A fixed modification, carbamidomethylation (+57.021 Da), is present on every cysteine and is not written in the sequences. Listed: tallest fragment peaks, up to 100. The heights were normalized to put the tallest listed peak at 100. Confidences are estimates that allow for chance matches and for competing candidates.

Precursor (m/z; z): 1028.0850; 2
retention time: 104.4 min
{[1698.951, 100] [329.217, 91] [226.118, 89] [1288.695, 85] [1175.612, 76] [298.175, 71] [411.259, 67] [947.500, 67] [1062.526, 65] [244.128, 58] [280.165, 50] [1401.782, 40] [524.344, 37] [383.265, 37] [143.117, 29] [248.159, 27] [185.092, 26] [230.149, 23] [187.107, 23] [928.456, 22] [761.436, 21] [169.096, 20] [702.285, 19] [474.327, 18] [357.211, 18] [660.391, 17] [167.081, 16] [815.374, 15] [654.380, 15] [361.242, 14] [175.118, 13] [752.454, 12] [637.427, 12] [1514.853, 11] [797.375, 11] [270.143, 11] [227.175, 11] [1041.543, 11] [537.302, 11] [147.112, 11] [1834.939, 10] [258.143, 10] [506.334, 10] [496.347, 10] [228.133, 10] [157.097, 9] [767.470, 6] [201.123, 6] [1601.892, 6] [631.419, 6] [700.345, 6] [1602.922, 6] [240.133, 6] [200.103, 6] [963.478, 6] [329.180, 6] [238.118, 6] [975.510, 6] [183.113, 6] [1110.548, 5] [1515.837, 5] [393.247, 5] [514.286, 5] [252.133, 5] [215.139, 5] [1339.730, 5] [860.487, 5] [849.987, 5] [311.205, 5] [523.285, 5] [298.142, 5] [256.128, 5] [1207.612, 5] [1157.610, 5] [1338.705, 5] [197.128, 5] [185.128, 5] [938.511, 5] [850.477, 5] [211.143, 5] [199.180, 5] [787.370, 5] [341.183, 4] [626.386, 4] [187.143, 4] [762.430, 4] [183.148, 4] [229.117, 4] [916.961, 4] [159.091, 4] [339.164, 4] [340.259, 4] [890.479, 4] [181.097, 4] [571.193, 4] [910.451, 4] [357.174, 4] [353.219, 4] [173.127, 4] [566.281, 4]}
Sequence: no reliable match

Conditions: The sample originates from Phaeocystis antarctica. The study examines how the Antarctic haptophyte Phaeocystis antarctica responds to a matrix of iron and vitamin B12 conditions, testing whether it requires B12. Cultures were analysed by label-free shotgun proteomics with proteogenomics, which detected a B12-independent methionine synthase fusion protein (MetE-fusion). The digestion used trypsin. Acquisition instrument: Q Exactive.